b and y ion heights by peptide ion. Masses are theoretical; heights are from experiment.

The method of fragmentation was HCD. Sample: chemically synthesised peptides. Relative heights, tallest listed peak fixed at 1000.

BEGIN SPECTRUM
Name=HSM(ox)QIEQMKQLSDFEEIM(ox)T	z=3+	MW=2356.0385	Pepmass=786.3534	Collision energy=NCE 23
#m/z,Height,label
120.07,35,y1
267.10,597,y2
380.18,96,y3
613.28,100,b5
685.83,222,b11^2+
729.35,85,b12^2+
742.32,86,b6
860.40,133,b14^2+
870.38,102,b7
924.92,253,b15^2+
989.44,1000,b16^2+
993.46,56,y16^2+
1001.42,160,b8
1045.98,532,b17^2+
1129.51,66,b9
1257.57,42,b10
1370.66,48,b11
END SPECTRUM

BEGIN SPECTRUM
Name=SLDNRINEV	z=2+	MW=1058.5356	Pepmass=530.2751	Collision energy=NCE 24
#m/z,Height,label
118.09,138,y1
201.12,395,b2
247.13,86,y2
316.15,78,b3
361.17,109,y3
407.21,65,b7^2+
471.74,345,b8^2+
474.26,21,y4
486.76,44,y8^2+
586.29,125,b5
630.36,44,y5
699.38,264,b6
744.40,147,y6
813.42,351,b7
859.43,1000,y7
942.46,272,b8
END SPECTRUM

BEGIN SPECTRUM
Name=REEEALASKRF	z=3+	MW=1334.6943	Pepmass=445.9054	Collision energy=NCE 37
#m/z,Height,label
166.09,10,y1
225.64,5,y3^2+
269.16,104,y4^2+
272.62,17,b4^2+
286.15,87,b2
304.68,106,y5^2+
308.14,8,b5^2+
322.19,90,y2
361.22,32,y6^2+
364.68,1,b6^2+
396.74,6,y7^2+
415.19,359,b3
450.28,131,y3
537.31,567,y4
544.24,1000,b4
585.81,2,b10^2+
608.35,799,y5
615.27,837,b5
721.44,123,y6
728.36,123,b6
792.47,23,y7
799.39,13,b7
886.43,2,b8
921.52,3,y8
1179.60,1,y10
END SPECTRUM

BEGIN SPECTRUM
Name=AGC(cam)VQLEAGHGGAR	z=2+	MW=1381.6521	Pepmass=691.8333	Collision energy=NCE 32
#m/z,Height,label
129.07,16,b2
175.12,61,y1
246.16,10,y2
289.10,786,b3
303.18,59,y3
360.20,185,y4
388.16,261,b4
434.23,17,y9^2+
497.26,137,y5
498.25,95,y10^2+
516.22,116,b5
547.79,98,y11^2+
554.28,405,y6
625.32,685,y7
627.80,94,y12^2+
629.31,75,b6
656.31,104,y13^2+
754.36,948,y8
758.35,45,b7
829.39,28,b8
867.44,957,y9
886.41,11,b9
995.50,1000,y10
1023.47,47,b10
1080.49,12,b11
1094.57,242,y11
END SPECTRUM

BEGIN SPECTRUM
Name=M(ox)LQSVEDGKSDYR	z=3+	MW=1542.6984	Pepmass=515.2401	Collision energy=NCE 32
#m/z,Height,label
175.12,45,y1
261.13,86,b2
334.67,22,y5^2+
338.18,1000,y2
363.18,216,y6^2+
389.19,92,b3
420.70,93,y7^2+
453.21,43,y3
476.22,119,b4
485.22,114,y8^2+
534.75,54,y9^2+
540.24,321,y4
578.27,225,y10^2+
642.30,128,y11^2+
668.34,44,y5
698.84,53,y12^2+
704.33,110,b6
725.36,138,y6
819.36,28,b7
840.38,146,y7
969.43,174,y8
1068.50,36,y9
1155.53,57,y10
END SPECTRUM